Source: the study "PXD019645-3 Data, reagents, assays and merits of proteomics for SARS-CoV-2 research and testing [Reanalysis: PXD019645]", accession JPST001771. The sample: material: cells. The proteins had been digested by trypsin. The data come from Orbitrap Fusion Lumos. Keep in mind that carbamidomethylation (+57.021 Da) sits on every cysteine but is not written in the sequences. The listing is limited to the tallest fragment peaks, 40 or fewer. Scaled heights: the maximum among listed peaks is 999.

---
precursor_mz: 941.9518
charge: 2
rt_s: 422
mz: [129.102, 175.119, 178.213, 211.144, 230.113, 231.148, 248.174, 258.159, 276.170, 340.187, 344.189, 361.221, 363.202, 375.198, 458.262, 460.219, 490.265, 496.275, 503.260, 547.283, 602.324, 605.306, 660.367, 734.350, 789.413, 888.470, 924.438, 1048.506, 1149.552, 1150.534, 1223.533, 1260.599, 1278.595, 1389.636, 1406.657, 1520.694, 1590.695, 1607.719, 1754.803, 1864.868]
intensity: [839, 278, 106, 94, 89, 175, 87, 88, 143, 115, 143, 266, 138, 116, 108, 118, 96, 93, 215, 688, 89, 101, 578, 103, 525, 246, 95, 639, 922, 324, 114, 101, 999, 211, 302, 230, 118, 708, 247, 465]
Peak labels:
y1: 175.119
y3: 361.221
y4: 490.265
y5: 547.283
y6: 660.367
y7: 789.413
y8: 888.470
y9: 1048.506
y10: 1149.552
y11: 1278.595
y12: 1406.657
y13: 1520.694
y14: 1607.719
y15: 1754.803
b2: 276.170
b3: 363.202
b5: 605.306
b6: 734.350
b10: 1223.533
y3-NH3: 344.189
y11-H2O: 1260.599
y12-NH3: 1389.636
y14-NH3: 1590.695
b2-H2O: 258.159
b4-NH3: 460.219
a2: 248.174
Hits:
1. KFSNQETCVEIGESVR - 0.99
Mods: only the fixed ones
Molecular formula: C78H127N23O29S
Share of listed intensity explained: 74%
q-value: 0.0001
Order not shown by the fragments: S14-V15